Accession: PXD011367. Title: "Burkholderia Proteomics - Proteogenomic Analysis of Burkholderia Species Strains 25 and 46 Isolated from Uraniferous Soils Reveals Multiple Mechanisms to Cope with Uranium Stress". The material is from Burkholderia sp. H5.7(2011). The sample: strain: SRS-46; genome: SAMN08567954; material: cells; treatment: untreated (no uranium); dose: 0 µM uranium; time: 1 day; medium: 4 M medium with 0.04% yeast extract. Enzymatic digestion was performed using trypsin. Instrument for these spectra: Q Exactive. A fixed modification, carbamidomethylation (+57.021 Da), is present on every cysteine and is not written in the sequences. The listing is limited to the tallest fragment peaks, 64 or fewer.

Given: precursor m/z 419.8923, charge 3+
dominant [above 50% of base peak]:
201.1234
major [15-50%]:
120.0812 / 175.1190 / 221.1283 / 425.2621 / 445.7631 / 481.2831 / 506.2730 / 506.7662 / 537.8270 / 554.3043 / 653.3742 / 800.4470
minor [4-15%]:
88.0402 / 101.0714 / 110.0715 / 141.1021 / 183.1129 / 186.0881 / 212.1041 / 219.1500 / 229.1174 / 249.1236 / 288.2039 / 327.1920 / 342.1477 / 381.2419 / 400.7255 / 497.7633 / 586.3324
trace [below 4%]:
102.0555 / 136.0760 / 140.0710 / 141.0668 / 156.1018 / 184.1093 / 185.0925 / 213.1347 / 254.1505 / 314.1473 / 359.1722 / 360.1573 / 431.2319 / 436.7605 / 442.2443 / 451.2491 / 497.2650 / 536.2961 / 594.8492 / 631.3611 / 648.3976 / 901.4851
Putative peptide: DLQTFVEHIR, firm
PTMs: none; Molecular formula: C56H88N16O17; Monoisotopic mass: 1256.6513 Da; Precursor mass error: +3.0 ppm; Intensity explained: 71%; Neutral mass: 1256.655 Da; Stretches of unproven order: D1-L2
Peak labels: a2+ at 201.1234, y4+ at 554.3043, y5+ at 653.3742, immonium F at 120.0812, y3+ at 425.2621, y6+ at 800.4470, y1+ at 175.1190, internal TF-CO at 221.1283, y8-NH3++ at 506.7662, y8-H2O++ at 506.2730, b2+ at 229.1174, immonium Q at 101.0714, y5++ at 327.1920, y2+ at 288.2039, y6++ at 400.7255, a1+ at 88.0402, internal TF at 249.1236, immonium H at 110.0715, y3++ at 213.1347, y7+ at 901.4851, y7++ at 451.2491, y4-H2O+ at 536.2961, y7-H2O++ at 442.2443, immonium E at 102.0555